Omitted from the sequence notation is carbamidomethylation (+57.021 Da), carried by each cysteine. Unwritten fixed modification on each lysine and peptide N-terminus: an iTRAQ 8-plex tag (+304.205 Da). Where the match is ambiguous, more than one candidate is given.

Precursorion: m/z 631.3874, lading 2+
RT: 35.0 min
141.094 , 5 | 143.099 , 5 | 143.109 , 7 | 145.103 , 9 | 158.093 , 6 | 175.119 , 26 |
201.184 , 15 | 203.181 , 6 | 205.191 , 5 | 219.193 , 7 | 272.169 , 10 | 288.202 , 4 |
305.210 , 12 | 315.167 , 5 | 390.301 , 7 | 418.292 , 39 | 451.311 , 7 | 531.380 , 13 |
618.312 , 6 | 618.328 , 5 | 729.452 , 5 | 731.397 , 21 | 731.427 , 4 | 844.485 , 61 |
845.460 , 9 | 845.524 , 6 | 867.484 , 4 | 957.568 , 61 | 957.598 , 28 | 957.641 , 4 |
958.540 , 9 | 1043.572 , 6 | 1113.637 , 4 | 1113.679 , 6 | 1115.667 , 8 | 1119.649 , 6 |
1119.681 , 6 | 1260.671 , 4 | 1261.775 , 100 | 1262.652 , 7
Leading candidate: IILSNLER
Est. probability: 0.85
Lower-ranked matches: LISLLNER - 0.10; ILLLSQDR - 0.05
The fragments do not clearly separate these candidates.
Mass error: -8.4 ppm | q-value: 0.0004 | Source protein: Inositol-1-monophosphatase (IMPA1, A0ABI7W7E2) | Location: 214-221
Annotated peaks under the best match:
158.093,y1-NH3
175.119,y1
305.210,whole tag
315.167,internal LSN
390.301,a1
418.292,b1
531.380,b2
618.328,y5
731.397,y6
844.485,y7
845.524,b5
1261.775,p

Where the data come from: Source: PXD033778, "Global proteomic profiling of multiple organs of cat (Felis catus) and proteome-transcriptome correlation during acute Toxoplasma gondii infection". In terms of species, the sample is from Felis catus. Sample details: time: 7 days post-infection. The protein sample was treated with trypsin for digestion. Instrument: TripleTOF 5600.